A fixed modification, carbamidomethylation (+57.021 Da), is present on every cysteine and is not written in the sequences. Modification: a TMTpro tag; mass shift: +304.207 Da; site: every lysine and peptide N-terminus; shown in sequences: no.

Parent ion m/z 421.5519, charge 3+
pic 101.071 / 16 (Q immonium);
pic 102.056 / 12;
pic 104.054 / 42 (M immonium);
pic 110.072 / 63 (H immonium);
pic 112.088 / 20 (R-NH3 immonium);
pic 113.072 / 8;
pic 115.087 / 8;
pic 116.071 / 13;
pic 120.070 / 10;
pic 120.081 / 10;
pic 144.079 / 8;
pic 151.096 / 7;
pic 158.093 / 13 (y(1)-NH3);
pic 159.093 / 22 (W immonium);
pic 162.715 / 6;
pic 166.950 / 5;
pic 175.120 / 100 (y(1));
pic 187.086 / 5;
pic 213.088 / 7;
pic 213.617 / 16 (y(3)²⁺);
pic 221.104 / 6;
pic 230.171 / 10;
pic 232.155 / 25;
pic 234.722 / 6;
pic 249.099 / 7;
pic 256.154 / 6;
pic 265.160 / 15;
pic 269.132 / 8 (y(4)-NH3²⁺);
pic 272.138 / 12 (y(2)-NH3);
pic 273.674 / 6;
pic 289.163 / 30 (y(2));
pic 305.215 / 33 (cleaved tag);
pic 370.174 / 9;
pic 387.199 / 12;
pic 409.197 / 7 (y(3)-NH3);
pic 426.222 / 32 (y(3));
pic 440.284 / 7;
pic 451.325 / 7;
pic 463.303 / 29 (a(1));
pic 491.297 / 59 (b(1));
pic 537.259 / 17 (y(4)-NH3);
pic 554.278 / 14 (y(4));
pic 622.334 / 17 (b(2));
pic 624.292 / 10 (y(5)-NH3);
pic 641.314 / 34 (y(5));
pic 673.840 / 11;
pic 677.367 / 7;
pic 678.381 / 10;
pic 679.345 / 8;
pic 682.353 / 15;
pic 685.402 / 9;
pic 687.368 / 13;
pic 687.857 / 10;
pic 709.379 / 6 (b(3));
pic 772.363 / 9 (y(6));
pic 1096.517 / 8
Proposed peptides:
1. WMSQHNR, almost certain, 99%
Mods: only the fixed ones; Molecular formula: C48[13C]7H84N16[15N]2O14S; Calculated monoisotopic mass: 1261.6311 Da; Mass error: +2.2 ppm; Matched intensity: 67%; Bond coverage: 6 of 6; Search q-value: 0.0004; From protein: Platelet-activating factor acetylhydrolase IB subunit alpha2 (Pafah1b2, Q61206); Neutral mass: 1261.634 Da; Order taken from the database: none

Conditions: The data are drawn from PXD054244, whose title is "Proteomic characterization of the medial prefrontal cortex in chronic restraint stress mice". Taxon: Mus musculus. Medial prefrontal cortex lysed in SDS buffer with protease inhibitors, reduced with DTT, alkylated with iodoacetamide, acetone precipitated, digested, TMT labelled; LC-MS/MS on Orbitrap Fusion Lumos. Sample details: material: medial prefrontal cortex. Digestion enzyme: trypsin. The mass spectrometer was Orbitrap Fusion Lumos.